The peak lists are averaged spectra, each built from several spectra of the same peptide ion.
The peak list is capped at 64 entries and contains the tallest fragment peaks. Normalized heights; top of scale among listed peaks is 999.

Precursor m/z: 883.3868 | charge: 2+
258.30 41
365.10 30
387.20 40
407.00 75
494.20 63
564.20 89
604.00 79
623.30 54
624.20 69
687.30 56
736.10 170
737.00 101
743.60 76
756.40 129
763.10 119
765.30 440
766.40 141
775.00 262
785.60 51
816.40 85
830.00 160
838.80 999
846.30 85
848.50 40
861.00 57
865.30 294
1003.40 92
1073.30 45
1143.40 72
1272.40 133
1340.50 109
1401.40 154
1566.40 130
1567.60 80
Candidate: AKPESSYHDQEEQFA
Match confidence: 99%
Close rivals: n/a
Explained intensity: 62%
Taxon: Schizosaccharomyces pombe
Order not fixed by the main ion series: A1-K2, P3-E4, S5-Y7, H8-Q10, F14-A15
Fragment annotation:
365.10	y3 +QFA
494.20	y4 +E
623.30	y5 +E
1003.40	y8 +HDQ
1340.50	y11 +SSY
1566.40	y13 +PE
763.10	b7
1143.40	b10 +HDQ
1272.40	b11 +E
1401.40	b12 +E
765.30	b13 2+ +Q
775.00	y13-H2O 2+
756.40	b13-H2O 2+
838.80	b14 2+ or y14-H2O 2+
1567.60	y13 13C

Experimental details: The sample comes from Schizosaccharomyces pombe. For these spectra the fragmentation method was CID. Fragment masses are of low resolution, good to about 0.5 m/z.